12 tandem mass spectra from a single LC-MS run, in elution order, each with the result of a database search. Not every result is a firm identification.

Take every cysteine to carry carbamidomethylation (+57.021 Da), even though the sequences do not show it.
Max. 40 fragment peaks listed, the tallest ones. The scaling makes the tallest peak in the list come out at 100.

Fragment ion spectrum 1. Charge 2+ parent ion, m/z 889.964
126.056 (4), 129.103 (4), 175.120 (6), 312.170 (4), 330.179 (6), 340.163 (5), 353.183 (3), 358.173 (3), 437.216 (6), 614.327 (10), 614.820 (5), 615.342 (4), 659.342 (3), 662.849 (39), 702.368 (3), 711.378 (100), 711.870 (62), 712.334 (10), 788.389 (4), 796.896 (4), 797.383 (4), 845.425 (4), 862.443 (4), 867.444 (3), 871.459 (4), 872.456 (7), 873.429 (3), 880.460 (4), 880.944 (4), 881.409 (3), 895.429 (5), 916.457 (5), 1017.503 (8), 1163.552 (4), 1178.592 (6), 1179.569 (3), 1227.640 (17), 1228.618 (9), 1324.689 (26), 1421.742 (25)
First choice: GGVGSPPPLTQEEAAAAAR
Reliability: strong, 90%
Peak annotations: y1 (175.120); y7 (659.342); y8 (788.389); y9 (916.457); y10 (1017.503); y12 (1227.640); y12^2 (614.327); y13 (1324.689); y13^2 (662.849); y14 (1421.742); y14^2 (711.378); b5 (358.173); y14-H2O^2 (702.368); b5-H2O (340.163); b6-H2O (437.216); a5 (330.179); prec-H2O^2 (880.944)

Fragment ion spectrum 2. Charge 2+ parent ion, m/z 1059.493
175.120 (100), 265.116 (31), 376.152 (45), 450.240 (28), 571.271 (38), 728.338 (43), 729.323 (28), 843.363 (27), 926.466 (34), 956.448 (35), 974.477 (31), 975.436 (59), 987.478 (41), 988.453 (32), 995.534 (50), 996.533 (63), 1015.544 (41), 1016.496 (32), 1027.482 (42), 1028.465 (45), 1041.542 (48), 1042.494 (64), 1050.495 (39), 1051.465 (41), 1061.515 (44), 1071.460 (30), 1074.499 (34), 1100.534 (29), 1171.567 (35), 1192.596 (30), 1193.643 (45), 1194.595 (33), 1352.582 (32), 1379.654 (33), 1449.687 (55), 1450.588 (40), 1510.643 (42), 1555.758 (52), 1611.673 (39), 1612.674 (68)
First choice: EYTLTSADYVFQESYSSK
Reliability: strong, 90%
Peak annotations: y5 (571.271); y8 (975.436); y9 (1074.499); y11 (1352.582); y13 (1510.643); y14 (1611.673); b3-H2O (376.152); a2 (265.116); y14 iso1 (1612.674)

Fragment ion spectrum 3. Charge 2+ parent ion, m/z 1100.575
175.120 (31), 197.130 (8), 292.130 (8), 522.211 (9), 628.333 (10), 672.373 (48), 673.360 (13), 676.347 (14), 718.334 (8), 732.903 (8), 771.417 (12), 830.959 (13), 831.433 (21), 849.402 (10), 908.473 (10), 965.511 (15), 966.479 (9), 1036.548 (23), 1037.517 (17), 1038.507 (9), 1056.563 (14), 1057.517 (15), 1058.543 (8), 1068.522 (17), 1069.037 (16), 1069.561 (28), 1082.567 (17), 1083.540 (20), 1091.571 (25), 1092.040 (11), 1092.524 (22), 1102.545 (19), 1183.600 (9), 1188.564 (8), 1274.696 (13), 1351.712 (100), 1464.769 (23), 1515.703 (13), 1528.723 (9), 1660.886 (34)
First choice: SFGM[+15.9949]TPVLPAFAGHVPEAVTR
Reliability: strong, 90%
Peak annotations: y1 (175.120); y6 (672.373); y7 (771.417); y8 (908.473); y9 (965.511); y10 (1036.548); y11 (1183.600); y13 (1351.712); y13^2 (676.347); y14 (1464.769); y14^2 (732.903); y16 (1660.886); y16^2 (830.959); b3 (292.130); b8 (849.402); b5-H2O (522.211); b7-H2O (718.334); prec-H2O^2 (1091.571); prec-NH3^2 (1092.040)

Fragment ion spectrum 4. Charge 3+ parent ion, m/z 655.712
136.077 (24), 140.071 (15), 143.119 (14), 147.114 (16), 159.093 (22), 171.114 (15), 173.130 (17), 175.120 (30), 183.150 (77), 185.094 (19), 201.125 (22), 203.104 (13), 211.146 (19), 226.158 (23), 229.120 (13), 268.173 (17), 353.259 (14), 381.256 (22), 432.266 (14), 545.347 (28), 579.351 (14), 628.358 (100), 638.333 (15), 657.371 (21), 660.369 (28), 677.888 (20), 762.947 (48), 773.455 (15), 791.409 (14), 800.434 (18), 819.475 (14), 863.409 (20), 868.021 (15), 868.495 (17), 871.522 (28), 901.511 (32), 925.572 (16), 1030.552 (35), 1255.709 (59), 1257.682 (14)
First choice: ETPIGLVPKEGALDLSGLR
Reliability: very strong, 99%
Peak annotations: y1 (175.120); y5 (545.347); y6 (660.369); y7 (773.455); y9 (901.511); y10 (1030.552); y12 (1255.709); y12^2 (628.358); y13^2 (677.888); y15^2 (762.947); y16^2 (819.475); y17^2 (868.021); a2 (203.104); internal IG-CO (143.119); internal IG (171.114); internal LS-CO (173.130); internal PI-CO (183.150); internal LS (201.125); internal PI (211.146); internal PK (226.158); internal LD (229.120)

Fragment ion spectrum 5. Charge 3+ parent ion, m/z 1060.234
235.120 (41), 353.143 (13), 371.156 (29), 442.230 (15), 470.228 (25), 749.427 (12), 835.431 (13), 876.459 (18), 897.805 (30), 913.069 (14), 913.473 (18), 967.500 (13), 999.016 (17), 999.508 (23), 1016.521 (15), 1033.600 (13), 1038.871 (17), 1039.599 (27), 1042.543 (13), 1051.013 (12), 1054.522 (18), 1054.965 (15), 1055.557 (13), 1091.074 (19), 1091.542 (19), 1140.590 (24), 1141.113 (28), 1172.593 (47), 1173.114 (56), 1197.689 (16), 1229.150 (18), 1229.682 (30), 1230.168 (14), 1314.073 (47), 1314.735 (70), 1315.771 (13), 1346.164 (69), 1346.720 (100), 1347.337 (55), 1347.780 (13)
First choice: EATSVPHIYAIGDVVEGRPELTPIAIM[+15.9949]AGR
Reliability: weak, 60%
Alternative assignments: none of these [weak, 40%]
Peak annotations: y19^2 (999.016); y20^2 (1055.557); y21^2 (1091.074); y23^2 (1229.150); b4-H2O (371.156)

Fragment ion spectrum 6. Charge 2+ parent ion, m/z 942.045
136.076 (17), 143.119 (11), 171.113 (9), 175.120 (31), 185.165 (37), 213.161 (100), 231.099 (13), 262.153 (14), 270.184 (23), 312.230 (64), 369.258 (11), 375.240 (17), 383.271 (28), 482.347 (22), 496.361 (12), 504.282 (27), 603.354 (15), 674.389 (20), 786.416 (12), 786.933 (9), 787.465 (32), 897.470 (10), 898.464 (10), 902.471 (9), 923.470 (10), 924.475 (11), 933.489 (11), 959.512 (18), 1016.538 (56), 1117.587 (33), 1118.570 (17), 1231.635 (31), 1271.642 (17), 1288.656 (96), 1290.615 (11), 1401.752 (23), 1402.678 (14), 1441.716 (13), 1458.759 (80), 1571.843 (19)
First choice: VLVIGLGNTGGDIAVELSR
Reliability: very strong, 99%
Peak annotations: y1 (175.120); y2 (262.153); y3 (375.240); y4 (504.282); y5 (603.354); y6 (674.389); y7 (787.465); y9 (959.512); y10 (1016.538); y11 (1117.587); y12 (1231.635); y13 (1288.656); y14 (1401.752); y15 (1458.759); y16 (1571.843); y16^2 (786.416); b2 (213.161); b3 (312.230); y13-NH3 (1271.642); y15-NH3 (1441.716); a2 (185.165); internal IG-CO (143.119); internal IG (171.113); internal VIG (270.184)

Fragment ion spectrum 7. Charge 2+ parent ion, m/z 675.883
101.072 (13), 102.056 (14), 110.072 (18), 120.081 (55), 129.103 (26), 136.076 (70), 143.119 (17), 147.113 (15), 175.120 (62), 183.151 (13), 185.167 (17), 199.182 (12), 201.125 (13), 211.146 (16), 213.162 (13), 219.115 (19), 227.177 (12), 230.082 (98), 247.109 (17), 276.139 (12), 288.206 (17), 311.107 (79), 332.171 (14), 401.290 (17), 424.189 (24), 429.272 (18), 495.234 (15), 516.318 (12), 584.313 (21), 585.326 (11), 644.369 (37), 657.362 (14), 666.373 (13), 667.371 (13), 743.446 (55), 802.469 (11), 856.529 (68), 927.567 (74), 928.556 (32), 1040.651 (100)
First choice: YM[+15.9949]LAIVQDILR
Reliability: very strong, 99%
Peak annotations: y1 (175.120); y2 (288.206); y3 (401.290); y4 (516.318); y5 (644.369); y6 (743.446); y7 (856.529); y8 (927.567); y9 (1040.651); b2 (311.107); b3 (424.189); b4 (495.234); b2-CH4SO (247.109); prec-NH3^2 (667.371); internal IV-CO (185.167); internal IL-CO (199.182); internal IV (213.162); internal IL (227.177); imm Q (101.072); imm Y (136.076)

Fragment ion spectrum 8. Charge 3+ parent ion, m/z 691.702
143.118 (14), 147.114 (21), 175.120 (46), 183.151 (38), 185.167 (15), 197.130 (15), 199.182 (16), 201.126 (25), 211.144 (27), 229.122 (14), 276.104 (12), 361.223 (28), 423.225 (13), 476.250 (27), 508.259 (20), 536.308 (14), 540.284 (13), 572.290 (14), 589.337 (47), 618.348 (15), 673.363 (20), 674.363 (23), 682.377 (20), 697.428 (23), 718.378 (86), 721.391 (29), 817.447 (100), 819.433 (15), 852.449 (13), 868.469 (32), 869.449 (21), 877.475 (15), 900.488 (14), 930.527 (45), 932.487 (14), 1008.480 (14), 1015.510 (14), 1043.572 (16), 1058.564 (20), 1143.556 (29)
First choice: LPPEVANFM[+15.9949]QLVELDVSR
Reliability: very strong, 99%
Peak annotations: y1 (175.120); y3 (361.223); y4 (476.250); y5 (589.337); y6 (718.378); y7 (817.447); y8 (930.527); y9 (1058.564); b2 (211.144); b5 (536.308); b7 (721.391); b8 (868.469); b9 (1015.510); b10 (1143.556); a2 (183.151); internal M[+15.9949]Q (276.104); internal PPEV (423.225)

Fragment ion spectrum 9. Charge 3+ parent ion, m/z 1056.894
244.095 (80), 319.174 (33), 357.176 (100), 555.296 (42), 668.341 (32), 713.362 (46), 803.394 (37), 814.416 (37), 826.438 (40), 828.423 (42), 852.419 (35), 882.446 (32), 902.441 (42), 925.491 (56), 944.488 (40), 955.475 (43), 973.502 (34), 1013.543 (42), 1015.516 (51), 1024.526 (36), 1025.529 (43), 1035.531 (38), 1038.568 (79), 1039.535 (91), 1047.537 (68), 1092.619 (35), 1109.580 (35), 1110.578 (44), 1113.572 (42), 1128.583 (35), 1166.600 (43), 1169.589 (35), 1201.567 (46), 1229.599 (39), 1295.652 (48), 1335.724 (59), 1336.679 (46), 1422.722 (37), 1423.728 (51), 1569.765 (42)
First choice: NELFLDVLESVNLLM[+15.9949]SPQGQVLSAHVSGR
Reliability: strong, 90%
Peak annotations: y3 (319.174); y5 (555.296); y7 (713.362); y8 (826.438); y11 (1110.578); y13 (1335.724); y14 (1422.722); y15 (1569.765); y18^2 (955.475); y22^2 (1169.589); b2 (244.095); b3 (357.176); b8 (944.488); y20-H2O^2 (1039.535); y14 iso1 (1423.728)

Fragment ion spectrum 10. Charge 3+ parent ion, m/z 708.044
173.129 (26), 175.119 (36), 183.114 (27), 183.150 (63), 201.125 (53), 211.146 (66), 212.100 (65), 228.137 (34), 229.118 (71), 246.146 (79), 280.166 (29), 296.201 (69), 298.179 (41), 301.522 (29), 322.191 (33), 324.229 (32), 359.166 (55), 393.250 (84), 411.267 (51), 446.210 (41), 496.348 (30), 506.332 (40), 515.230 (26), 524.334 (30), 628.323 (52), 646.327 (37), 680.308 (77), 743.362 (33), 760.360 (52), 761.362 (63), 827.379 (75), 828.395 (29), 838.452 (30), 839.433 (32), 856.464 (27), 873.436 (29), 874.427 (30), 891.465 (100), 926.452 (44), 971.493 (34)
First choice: VGPQVGLFLDAVVFGGEDFR
Reliability: strong, 90%
Peak annotations: y1 (175.119); y2 (322.191); y6 (680.308); y7 (827.379); y8 (926.452)

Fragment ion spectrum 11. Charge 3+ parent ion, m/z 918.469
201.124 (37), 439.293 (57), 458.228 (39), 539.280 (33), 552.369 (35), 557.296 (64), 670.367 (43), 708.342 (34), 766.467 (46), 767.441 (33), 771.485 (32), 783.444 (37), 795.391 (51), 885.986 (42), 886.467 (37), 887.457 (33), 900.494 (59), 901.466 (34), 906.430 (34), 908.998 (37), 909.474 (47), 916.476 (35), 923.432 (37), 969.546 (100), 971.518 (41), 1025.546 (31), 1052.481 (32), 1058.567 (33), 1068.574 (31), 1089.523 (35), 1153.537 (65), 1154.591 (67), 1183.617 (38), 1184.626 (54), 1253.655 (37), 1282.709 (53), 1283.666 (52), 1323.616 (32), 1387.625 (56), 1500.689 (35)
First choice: TGGLEVLLNQEVLSFTEQSWM[+15.9949]DLK
Reliability: strong, 90%
Peak annotations: y5 (708.342); y7 (923.432); y8 (1052.481); y9 (1153.537); y11 (1387.625); y12 (1500.689); b5 (458.228); b6 (557.296); b7 (670.367); b10 (1025.546); b11 (1154.591); b12 (1253.655); y9-CH4SO (1089.523); b6-H2O (539.280)

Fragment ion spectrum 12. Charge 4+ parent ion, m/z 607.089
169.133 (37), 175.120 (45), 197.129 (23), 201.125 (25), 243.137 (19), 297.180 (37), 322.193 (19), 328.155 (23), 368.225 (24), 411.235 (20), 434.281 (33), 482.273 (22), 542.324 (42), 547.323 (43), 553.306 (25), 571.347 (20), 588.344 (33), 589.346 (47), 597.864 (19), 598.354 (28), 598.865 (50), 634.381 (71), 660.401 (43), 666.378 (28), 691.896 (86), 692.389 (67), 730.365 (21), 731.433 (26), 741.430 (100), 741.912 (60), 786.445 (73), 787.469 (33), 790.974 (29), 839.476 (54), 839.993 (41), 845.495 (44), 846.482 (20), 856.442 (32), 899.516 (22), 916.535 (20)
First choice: LAM[+15.9949]SDLTPVVDAITDALLAARPR
Reliability: strong, 90%
Peak annotations: y1 (175.120); y8^2 (434.281); y10^2 (542.324); y11^2 (598.865); y12^2 (634.381); y13^2 (691.896); y14^2 (741.430); y15^2 (790.974)

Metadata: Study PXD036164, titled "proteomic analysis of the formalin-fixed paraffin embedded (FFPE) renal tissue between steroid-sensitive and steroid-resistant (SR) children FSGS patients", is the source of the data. The sample under study is from Homo sapiens. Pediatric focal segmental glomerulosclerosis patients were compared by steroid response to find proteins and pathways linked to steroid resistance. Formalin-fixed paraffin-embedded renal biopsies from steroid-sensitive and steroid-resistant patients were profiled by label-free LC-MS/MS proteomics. Experimental condition: material: kidney biopsy, formalin-fixed paraffin-embedded; clinical group: focal segmental glomerulosclerosis (children). The protein sample was treated with trypsin for digestion. Recorded with HCD fragmentation (instrument: Q Exactive HF).